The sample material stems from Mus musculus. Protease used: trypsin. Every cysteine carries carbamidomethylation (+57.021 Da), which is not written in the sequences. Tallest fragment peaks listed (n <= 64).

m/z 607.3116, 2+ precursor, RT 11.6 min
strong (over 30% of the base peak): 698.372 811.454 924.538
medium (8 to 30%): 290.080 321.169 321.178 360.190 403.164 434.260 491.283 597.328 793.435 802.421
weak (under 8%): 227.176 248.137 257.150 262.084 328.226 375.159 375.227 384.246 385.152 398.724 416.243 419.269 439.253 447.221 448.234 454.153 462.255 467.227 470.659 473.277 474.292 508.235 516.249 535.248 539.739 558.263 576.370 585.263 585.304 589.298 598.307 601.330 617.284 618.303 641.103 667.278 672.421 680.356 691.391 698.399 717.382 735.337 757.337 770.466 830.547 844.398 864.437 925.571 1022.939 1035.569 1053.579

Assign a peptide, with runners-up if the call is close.
CELITYLSSK
Reliability: 99%

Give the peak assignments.
227.176 int(LI), 262.084 a2, 290.080 b2, 321.178 y3, 328.226 int(LIT), 385.152 b3-H2O, 403.164 b3, 434.260 y4, 491.283 int(LITY), 516.249 b4, 597.328 y5, 598.307 p-H2O²⁺, 680.356 y6-H2O, 698.372 y6, 811.454 y7, 924.538 y8, 1035.569 y9-H2O, 1053.579 y9

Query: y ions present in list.
y3, y4, y5, y6, y7, y8 and y9.

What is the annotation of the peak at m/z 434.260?
Ion: y4. m/z: 434.260. Corresponds to the last 4 residues (LSSK), charge 1+.

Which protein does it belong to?
Adenylate kinase 9 (Ak9, G3UYQ4), residues 1852 to 1861.